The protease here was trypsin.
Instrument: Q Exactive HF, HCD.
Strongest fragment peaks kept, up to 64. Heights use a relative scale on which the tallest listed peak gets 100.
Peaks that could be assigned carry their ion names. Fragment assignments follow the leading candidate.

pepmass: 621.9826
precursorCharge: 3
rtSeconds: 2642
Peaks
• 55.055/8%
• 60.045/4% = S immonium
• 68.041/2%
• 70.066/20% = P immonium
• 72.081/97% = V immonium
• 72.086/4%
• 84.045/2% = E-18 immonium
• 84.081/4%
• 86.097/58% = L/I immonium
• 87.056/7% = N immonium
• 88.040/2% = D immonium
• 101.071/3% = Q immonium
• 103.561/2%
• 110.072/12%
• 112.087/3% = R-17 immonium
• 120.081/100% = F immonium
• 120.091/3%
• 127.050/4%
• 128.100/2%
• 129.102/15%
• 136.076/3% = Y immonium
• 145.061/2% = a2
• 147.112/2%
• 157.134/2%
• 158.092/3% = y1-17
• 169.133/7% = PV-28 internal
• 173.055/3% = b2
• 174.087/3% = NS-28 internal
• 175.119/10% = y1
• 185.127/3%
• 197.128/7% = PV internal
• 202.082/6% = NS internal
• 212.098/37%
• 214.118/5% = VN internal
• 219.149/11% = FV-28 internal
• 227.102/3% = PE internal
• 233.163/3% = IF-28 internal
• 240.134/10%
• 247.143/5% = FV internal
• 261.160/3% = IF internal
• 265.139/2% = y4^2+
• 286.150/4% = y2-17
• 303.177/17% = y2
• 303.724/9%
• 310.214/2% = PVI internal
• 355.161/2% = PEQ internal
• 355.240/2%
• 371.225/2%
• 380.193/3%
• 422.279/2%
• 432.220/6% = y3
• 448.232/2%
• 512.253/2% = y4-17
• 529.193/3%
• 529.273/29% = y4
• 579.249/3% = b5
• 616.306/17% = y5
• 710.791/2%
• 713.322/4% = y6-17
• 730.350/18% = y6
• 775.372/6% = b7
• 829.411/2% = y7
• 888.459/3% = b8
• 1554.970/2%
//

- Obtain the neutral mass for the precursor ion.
  First m/z − 1.00728, then × 3: 1862.926 Da.

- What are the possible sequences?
  1. GDSYRPVIFVNSPEQR, probability 0.99

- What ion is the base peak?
  m/z 120.081 is labelled F immonium, which refers to the immonium ion of phenylalanine.

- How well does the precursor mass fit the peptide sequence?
  m/z calculated: 621.9831. Resulting error: -0.8 ppm.

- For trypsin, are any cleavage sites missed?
  No.